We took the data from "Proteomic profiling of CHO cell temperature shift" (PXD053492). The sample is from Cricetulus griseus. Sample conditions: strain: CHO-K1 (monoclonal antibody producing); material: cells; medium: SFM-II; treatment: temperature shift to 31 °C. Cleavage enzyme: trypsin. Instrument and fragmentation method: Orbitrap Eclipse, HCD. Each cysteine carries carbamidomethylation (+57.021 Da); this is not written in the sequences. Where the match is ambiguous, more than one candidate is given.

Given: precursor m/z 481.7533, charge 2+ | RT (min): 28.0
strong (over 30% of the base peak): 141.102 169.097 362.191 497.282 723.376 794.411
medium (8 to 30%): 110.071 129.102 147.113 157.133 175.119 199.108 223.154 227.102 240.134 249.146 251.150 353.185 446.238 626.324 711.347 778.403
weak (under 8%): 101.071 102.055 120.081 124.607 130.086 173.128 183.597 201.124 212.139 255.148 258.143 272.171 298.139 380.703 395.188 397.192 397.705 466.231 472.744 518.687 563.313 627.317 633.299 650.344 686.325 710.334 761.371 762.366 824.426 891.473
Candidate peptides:
- APAPEPGAPR (0.99)
Modified residues: none; Chemical formula: C42H67N13O13; Monoisotopic mass: 961.4981 Da; Mass error: -6.3 ppm; Protein: Ran-binding protein 3 (Ranbp3, A0A8C2MWX0)
Interpreted peaks:
175.12: y1
272.17: y2
497.28: y5
249.15: y5^2
626.32: y6
723.38: y7
362.19: y7^2
794.41: y8
397.71: y8^2
891.47: y9
446.24: y9^2
169.10: b2
240.13: b3
466.23: b5
255.15: y2-NH3
353.19: y7-H2O^2
141.10: a2
212.14: a3
472.74: precursor-H2O^2
199.11: internal-PE-CO
227.10: internal-PE
298.14: internal-APE
395.19: internal-PAPE
102.06: imm(E)